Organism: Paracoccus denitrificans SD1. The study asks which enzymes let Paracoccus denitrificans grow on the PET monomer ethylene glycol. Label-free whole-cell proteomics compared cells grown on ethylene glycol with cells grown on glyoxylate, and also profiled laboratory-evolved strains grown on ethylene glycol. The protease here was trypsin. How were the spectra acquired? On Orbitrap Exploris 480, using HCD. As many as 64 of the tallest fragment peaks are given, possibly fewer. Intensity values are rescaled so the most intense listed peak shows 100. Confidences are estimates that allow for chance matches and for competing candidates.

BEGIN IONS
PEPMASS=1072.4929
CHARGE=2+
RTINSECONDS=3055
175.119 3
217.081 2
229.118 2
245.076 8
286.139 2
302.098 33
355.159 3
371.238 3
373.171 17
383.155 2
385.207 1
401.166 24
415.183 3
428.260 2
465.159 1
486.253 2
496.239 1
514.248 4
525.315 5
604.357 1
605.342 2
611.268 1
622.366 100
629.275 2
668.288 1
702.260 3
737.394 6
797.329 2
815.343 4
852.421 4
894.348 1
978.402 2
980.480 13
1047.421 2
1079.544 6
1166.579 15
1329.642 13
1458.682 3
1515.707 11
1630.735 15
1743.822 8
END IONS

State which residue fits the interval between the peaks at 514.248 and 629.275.
Observed 115.027, residue mass 115.027, matched to aspartate (D).

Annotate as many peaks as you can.
175.119,y1
371.238,y3
428.260,y4
525.315,y5
622.366,y6
737.394,y7
852.421,y8
980.480,y9
1079.544,y10
1166.579,y11
1329.642,y12
1458.682,y13
1515.707,y14
1630.735,y15
1743.822,y16
245.076,b2
302.098,b3
401.166,b4
514.248,b5
629.275,b6
815.343,b8
978.402,b9
605.342,y6-NH3
383.155,b4-H2O
496.239,b5-H2O
611.268,b6-H2O
668.288,b7-H2O
797.329,b8-H2O
1047.421,b10-H2O
217.081,a2
373.171,a4
486.253,a5
229.118,ID internal
286.139,EGV internal
385.207,GVID internal
415.183,IDGE internal
465.159,DGEY internal

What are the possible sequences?
DEGVIDGEYSVQDDPPGPVR (confident, 99%)

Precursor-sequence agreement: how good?
The calculated m/z equals 1072.4926; accordingly, the error equals +0.3 ppm.

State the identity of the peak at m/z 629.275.
That's b6 at m/z 629.275, in other words the first 6 residues (DEGVID), charge 1+.

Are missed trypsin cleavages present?
Count: 0.

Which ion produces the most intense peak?
At m/z 622.366: y6, corresponding to the last 6 residues (PPGPVR), charge 1+.